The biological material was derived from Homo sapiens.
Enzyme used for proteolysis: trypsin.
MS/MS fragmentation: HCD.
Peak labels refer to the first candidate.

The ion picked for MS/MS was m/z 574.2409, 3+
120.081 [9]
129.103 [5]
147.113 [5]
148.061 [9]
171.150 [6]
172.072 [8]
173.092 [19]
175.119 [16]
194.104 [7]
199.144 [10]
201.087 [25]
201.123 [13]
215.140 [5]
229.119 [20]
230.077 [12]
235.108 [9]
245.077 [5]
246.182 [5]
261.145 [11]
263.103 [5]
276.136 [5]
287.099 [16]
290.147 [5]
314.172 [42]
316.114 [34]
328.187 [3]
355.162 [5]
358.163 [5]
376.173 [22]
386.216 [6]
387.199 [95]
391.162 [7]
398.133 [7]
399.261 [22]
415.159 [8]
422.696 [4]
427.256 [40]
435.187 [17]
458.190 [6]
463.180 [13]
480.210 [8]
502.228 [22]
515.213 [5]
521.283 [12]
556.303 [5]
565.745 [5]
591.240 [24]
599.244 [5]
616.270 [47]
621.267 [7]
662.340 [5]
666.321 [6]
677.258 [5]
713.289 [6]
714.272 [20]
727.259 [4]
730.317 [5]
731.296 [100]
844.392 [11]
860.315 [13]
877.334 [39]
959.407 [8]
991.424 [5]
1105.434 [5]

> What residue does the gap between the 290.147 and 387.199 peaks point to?
The gap amounts to 97.052; the matching residue is proline (P) at residue mass 97.053.

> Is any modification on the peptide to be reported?
Yes - deamidation on N14.

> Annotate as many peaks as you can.
175.119 (y1); 290.147 (y2); 387.199 (y3); 194.104 (y3^2+); 502.228 (y4); 616.270 (y5); 731.296 (y6); 422.696 (y7^2+); 959.407 (y8); 480.210 (y8^2+); 565.745 (y10^2+); 201.087 (b2); 316.114 (b3); 463.180 (b4); 591.240 (b5); 877.334 (b8); 1105.434 (b10); 599.244 (y5-NH3); 713.289 (y6-H2O); 714.272 (y6-NH3); 860.315 (b8-NH3); 173.092 (a2); 435.187 (a4); 172.072 (int. GN); 201.123 (int. DL-CO); 229.119 (int. DL); 230.077 (int. ND); 235.108 (int. DF-CO); 245.077 (int. ED); 263.103 (int. DF); 276.136 (int. FQ); 287.099 (int. GND); 391.162 (int. DFQ); 415.159 (int. QGND); 458.190 (int. NDLD); 120.081 (imm. F)

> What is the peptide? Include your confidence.
AEDFQGNDLDNDPN[+0.9840]R
Match confidence: high

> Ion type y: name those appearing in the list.
y1, y2, y3, y4, y5, y6, y7, y8 and y10.

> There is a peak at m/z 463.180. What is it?
m/z 463.180 is b4: the first 4 residues (AEDF), charge 1+.

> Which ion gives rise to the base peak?
The annotation at m/z 731.296 is y6, which stands for the last 6 residues (DNDPNR), charge 1+.

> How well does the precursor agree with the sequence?
Calculation gives m/z 574.2397, hence an error of +2.1 ppm.